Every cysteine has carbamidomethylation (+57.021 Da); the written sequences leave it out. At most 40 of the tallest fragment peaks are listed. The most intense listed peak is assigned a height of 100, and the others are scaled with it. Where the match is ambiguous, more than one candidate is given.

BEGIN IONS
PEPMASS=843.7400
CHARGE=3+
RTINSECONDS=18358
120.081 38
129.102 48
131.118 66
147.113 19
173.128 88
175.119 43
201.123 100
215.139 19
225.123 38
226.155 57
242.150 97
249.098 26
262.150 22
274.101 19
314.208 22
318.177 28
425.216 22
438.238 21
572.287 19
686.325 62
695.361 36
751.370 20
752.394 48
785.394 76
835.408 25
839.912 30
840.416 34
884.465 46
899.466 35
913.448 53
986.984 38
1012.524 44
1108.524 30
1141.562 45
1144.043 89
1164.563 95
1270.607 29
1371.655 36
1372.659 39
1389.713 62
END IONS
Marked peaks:
| m/z | ion |
|---|---|
| 175.119 | y1 +R |
| 751.370 | y7 |
| 1164.563 | y11 |
| 1389.713 | y13 +PK |
| 695.361 | y13++ |
| 839.912 | y16++ +GMT |
| 913.448 | y17++ +F |
| 986.984 | y18++ +F |
| 1108.524 | y20++ +NE |
| 1144.043 | y21++ +A |
| 242.150 | b2 +IQ |
| 225.123 | b2-NH3 |
| 226.155 | int(PK) |
| 120.081 | Imm-F |
| 840.416 | y16++ isotope |
Possible peptides:
#1 IQANEFFGMTPKPTSQATGFAER isolated at M+1: weak, 60%
#2 IQAN[Deamidated]EFFGMTPKPTSQATGFAER: very weak, 25%
#3 none of these: very weak, 15%
Source protein: Spermatogenesis-associated protein 31H1 (SPATA31H1, Q68DN1)
Protein positions: 285-307

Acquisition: The sample was obtained from Homo sapiens. Conditions of this sample: material: ejaculated spermatozoa. Digestion: trypsin. Note that fragmentation was by HCD.